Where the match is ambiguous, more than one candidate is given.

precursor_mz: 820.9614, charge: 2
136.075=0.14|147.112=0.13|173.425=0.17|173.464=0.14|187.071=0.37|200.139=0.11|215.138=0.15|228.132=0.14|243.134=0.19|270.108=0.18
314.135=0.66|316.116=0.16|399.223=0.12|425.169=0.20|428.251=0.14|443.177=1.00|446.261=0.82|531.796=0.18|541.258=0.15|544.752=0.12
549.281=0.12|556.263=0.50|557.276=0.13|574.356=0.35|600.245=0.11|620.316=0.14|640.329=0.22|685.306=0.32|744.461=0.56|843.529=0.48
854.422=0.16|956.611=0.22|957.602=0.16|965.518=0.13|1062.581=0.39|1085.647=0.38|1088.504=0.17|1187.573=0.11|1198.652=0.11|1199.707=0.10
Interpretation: (+27.99)-VGEEIEIVGIKPTTK (probable, 90%)
PTMs: formylation on the N-terminus
Formula: C73H125N17O25
Calculated mass: 1639.9033 Da
Precursor mass error: +3.0 ppm
Intensity explained: 67%
From protein: Elongation factor Tu (tuf, Q8R603)
Position in protein: 239-253
Observed mass: 1639.908 Da
Peak assignments: 147.112 y1; 187.071 internal GE; 215.138 internal EI-CO; 243.134 internal EI; 314.135 b3; 316.116 internal GEE; 399.223 internal EIVG; 425.169 b4-H2O; 428.251 y4-H2O; 443.177 b4; 446.261 y4; 556.263 b5; 574.356 y5; 685.306 b6; 744.461 y7; 843.529 y8; 956.611 y9; 1085.647 y10

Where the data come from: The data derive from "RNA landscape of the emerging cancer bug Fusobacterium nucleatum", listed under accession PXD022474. Species sampled: Fusobacterium nucleatum subsp. nucleatum ATCC 23726. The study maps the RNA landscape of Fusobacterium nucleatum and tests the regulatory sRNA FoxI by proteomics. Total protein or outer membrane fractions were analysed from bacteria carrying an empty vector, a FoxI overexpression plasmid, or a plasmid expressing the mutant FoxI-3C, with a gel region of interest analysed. Sample conditions: strain: ATCC 23726. Cleavage enzyme: trypsin. Run on Orbitrap Fusion, fragmented with HCD.